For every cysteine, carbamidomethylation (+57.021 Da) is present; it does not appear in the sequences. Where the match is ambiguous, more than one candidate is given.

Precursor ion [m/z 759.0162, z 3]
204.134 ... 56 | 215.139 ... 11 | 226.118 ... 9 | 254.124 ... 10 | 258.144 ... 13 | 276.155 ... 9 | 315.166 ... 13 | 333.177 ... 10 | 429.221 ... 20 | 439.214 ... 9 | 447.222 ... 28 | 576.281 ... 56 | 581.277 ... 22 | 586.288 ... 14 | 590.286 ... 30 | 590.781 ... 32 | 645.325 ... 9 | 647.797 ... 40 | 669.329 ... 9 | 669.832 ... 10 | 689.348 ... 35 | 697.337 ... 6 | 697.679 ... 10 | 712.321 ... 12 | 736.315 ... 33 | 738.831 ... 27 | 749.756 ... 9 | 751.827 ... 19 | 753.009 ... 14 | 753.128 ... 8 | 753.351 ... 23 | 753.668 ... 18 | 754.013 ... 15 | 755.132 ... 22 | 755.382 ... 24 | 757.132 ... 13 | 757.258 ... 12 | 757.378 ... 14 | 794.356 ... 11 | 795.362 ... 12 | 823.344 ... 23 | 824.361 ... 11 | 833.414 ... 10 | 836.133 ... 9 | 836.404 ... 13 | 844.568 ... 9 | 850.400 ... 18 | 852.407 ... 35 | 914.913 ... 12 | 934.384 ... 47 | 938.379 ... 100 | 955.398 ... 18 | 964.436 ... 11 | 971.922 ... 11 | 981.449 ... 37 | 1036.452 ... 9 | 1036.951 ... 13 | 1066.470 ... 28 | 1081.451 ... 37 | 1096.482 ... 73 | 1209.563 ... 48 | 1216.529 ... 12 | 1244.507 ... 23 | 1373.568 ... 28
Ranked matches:
1. NRSAFCSDKLDEYLENEGK | 0.99
Molecular formula: C95H147N27O36S
Calculated mass: 2274.0223 Da
Precursor error: +2.0 ppm
Backbone bonds with an ion: 14 of 18
Precursor neutral mass: 2274.027 Da
Order not fixed by the main ion series: N1-A4, G18-K19
Peak annotations:
ion	m/z
y_2	204.134
b_2-17	254.124
y_3-18	315.166
y_3	333.177
b_4	429.221
y_4	447.222
b_5	576.281
b_10-18^2+	581.277
b_10^2+	590.286
b_11^2+	647.797
y_11^2+	669.329
y_11^2+ isotope	669.832
y_6	689.348
b_12^2+	712.321
b_6	736.315
p-18^3+	753.009
p-17^3+	753.351
a_7	795.362
b_7	823.344
b_14^2+	850.400
y_7	852.407
b_15^2+	914.913
b_8	938.379
y_8-17	964.436
b_16^2+	971.922
y_8	981.449
b_17^2+	1036.452
b_17^2+ isotope	1036.951
b_9	1066.470
y_9	1096.482
y_10	1209.563

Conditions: The biological source of the sample is Homo sapiens. Sample details: strain: U2OS; treatment: hydroxyurea; time: 2 h; extract: His10-SUMO-2 conjugate purification (denaturing). The protease used was trypsin. Fragmentation = HCD.